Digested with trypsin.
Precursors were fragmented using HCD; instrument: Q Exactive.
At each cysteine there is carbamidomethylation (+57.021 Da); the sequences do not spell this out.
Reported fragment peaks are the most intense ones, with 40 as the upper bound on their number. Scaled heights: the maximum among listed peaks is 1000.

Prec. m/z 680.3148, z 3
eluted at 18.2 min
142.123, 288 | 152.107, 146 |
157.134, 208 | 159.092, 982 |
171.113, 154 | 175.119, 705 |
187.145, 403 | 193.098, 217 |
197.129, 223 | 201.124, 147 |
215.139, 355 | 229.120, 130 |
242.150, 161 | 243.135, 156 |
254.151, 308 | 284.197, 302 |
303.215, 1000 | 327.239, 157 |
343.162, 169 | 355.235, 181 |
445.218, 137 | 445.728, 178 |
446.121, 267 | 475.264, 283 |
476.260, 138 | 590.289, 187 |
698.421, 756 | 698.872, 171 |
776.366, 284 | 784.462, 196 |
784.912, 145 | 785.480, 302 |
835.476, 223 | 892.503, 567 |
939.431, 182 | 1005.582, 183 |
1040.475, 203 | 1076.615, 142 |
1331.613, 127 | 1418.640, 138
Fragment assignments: y1 175.119; y2 303.215; y4 475.264; y5 590.289; y6 776.366; y7 939.431; y8 1040.475; y11 1331.613; y12 1418.640; b2 215.139; b2-18 197.129; b3-18 254.151; a2 187.145; W immonium 159.092
Possible sequences:
* LTGYWSGAYTYWDGDKR, 99%
Mods: none
Mass error: +0.2 ppm
Explained intensity: 48%
Measured neutral mass: 2037.923 Da
Order not shown by the fragments: L1-T2, G3-W5, G7-Y9, G14-D15